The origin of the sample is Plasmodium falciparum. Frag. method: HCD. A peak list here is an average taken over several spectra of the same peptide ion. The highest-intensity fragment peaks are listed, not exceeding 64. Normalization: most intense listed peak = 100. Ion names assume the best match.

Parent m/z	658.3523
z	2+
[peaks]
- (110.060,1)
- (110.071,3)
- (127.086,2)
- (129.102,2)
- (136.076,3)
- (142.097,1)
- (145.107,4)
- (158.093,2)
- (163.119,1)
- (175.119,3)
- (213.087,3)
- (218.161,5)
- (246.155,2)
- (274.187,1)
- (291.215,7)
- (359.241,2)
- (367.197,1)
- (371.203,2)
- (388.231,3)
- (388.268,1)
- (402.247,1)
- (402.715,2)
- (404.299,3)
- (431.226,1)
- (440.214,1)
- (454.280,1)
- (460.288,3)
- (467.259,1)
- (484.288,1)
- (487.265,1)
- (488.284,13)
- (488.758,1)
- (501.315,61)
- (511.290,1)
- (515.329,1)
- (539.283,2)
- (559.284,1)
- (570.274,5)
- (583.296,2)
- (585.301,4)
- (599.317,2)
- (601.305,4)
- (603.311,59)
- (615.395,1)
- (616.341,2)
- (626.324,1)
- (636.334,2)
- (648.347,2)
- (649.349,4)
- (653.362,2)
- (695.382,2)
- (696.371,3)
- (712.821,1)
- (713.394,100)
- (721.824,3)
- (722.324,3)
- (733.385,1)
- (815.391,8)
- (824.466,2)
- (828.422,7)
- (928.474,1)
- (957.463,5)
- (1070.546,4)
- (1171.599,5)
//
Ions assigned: 175.119: y1+ | 274.187: y2+ | 388.231: y3+ | 501.315: y4+ | 616.341: y5+ | 713.394: y6+ | 828.422: y7+ | 957.463: y8+ | 1070.546: y9+ | 246.155: b1+ | 359.241: b2+ | 488.284: b3+ | 603.311: b4+ | 815.391: b6+ | 928.474: b7+ | 158.093: y1-NH3+ | 371.203: y3-NH3+ | 484.288: y4-NH3+ | 599.317: y5-NH3+ | 695.382: y6-H2O+ | 696.371: y6-NH3+ | 585.301: b4-H2O+ | 218.161: a1+ | 460.288: a3+ | 649.349: parent-H2O++ | 213.087: DP internal | 440.214: PDLN internal | 539.283: PDLNV internal | 145.107: cleaved tag
Top hit: (itraq4)-TLEDPDLNVR (prob. 0.99)
Modified residues: an iTRAQ 4-plex tag on the N-terminus
Formula: C53[13C]3H94N15[15N]O20
Calculated mass: 1314.6901 Da
Bond coverage: 9 of 9
Residues the ladder does not order: none